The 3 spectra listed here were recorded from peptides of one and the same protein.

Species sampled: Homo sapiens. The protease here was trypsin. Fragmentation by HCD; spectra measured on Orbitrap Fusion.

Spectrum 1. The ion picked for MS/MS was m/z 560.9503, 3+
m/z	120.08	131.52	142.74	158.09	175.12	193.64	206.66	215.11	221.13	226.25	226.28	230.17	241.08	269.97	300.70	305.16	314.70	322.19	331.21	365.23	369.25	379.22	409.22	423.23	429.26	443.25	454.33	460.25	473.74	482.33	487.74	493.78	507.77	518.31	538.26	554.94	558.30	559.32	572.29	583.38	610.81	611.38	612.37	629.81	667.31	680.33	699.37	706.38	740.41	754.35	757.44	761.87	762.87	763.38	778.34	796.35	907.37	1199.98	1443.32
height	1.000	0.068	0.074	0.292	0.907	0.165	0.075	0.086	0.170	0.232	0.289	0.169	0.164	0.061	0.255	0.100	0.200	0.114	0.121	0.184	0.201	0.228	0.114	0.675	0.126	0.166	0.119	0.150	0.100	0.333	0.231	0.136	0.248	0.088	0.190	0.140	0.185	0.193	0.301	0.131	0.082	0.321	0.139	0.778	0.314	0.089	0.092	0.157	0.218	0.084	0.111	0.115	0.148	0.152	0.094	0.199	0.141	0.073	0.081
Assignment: (+229.16)-RLEEQEEDTFR
Confidence: high, 99%
Peak assignments: 120.08 -> immonium F, 175.12 -> y1, 629.81 -> b8^2, 423.23 -> y3, 482.33 -> b2-NH3, 611.38 -> b3-NH3, 667.31 -> y5, 572.29 -> b7^2, 158.09 -> y1-NH3, 507.77 -> b6^2, 379.22 -> b4^2, 740.41 -> b4-NH3, 314.70 -> b3^2, 796.35 -> y6, 538.26 -> y4, 230.17 -> intact tag, 443.25 -> b5^2, 193.64 -> b1^2, 907.37 -> y7-NH3, 554.94 -> prec-H2O^3, 322.19 -> y2, 757.44 -> b4, 305.16 -> y2-NH3, 778.34 -> y6-H2O, 680.33 -> b9^2

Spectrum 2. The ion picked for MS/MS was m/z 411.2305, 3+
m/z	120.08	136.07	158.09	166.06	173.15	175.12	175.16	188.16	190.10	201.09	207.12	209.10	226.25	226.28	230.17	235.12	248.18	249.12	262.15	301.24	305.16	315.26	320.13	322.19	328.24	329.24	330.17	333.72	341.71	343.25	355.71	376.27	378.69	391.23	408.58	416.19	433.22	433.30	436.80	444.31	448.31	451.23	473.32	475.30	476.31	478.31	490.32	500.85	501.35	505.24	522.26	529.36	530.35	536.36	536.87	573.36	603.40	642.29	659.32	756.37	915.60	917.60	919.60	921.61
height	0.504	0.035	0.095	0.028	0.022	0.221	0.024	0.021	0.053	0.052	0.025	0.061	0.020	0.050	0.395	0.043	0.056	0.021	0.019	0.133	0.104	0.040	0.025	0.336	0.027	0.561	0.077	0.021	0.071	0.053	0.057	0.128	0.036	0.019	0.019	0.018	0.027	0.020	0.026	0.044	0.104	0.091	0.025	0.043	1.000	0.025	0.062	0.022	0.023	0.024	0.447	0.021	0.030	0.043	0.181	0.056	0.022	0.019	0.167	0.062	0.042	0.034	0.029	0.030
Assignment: (+229.16)-VFPHAEFR
Confidence: high, 99%
Peak assignments: 476.31 -> b2, 329.24 -> b1, 120.08 -> immonium F, 522.26 -> y4, 230.17 -> intact tag, 322.19 -> y2, 175.12 -> y1, 659.32 -> y5, 301.24 -> a1, 448.31 -> a2, 305.16 -> y2-NH3, 158.09 -> y1-NH3, 451.23 -> y3, 330.17 -> y5^2, 756.37 -> y6, 209.10 -> int(HA), 355.71 -> b4^2, 573.36 -> b3, 201.09 -> int(AE), 235.12 -> int(PH), 378.69 -> y6^2, 433.22 -> y3-H2O, 207.12 -> int(PH-CO), 505.24 -> y4-NH3, 642.29 -> y5-NH3, 391.23 -> b5^2

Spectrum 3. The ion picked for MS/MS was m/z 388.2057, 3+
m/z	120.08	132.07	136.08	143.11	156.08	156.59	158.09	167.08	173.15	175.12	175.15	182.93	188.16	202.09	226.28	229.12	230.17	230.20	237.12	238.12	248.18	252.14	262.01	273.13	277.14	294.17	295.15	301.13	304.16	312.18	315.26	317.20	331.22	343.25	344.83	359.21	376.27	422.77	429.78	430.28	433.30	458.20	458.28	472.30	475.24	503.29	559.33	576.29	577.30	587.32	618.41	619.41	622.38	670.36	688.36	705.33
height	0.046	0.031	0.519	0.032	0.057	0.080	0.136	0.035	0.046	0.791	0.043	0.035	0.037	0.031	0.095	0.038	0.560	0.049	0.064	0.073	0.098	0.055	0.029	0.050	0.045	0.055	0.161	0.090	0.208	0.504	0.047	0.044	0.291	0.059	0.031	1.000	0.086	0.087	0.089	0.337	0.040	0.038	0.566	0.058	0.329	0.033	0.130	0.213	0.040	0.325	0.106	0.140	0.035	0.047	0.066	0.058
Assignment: (+229.16)-EVETYHR
Confidence: high, 99%
Peak assignments: 359.21 -> b1, 175.12 -> y1, 458.28 -> b2, 230.17 -> intact tag, 136.08 -> immonium Y, 312.18 -> y2, 430.28 -> a2, 475.24 -> y3, 587.32 -> b3, 331.22 -> a1, 576.29 -> y4, 295.15 -> y2-NH3, 158.09 -> y1-NH3, 559.33 -> a3, 301.13 -> int(YH), 156.59 -> y2^2, 238.12 -> y3^2, 705.33 -> y5, 294.17 -> y2-H2O, 273.13 -> int(YH-CO), 670.36 -> b4-H2O, 229.12 -> int(VE)

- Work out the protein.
  ATPase family AAA domain-containing protein 2 (ATAD2, Q6PL18).

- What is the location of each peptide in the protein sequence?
  EVETYHR (64-70), VFPHAEFR (723-730), RLEEQEEDTFR (977-987).

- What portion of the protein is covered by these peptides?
  The covered part amounts to 26 of 1390 residues (2%).